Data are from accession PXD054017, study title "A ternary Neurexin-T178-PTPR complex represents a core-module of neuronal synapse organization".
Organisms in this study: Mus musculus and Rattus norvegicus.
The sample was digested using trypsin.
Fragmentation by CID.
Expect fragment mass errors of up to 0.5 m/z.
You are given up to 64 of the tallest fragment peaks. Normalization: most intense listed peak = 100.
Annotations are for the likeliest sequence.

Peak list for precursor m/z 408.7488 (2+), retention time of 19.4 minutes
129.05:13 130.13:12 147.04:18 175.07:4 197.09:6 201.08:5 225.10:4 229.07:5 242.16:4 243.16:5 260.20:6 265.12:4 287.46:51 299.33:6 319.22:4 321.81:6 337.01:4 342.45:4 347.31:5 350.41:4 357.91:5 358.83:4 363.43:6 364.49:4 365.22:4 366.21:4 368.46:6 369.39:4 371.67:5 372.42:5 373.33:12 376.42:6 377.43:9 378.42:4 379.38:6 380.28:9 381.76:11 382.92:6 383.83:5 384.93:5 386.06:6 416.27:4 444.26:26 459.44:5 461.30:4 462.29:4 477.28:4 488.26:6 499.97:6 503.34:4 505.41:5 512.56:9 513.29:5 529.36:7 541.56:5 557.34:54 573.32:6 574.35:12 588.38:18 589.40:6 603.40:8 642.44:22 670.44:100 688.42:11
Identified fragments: 147.04 -> y1, 260.20 -> y2, 373.33 -> y3, 573.32 -> y5, 287.46 -> y5^2, 557.34 -> b5, 670.44 -> b6, 243.16 -> y2-NH3, 129.05 -> y1-H2O or a1, 444.26 -> b4 or y4, 642.44 -> y6-H2O or a6
Call: RSEALLK (high, 90%)
Chemical formula: C35H65N11O11
Monoisotopic mass: 815.4865 Da
Mass error: -4.2 ppm
Share of listed intensity explained: 50%
Residues whose order the peaks leave open: R1-S2, E3-A4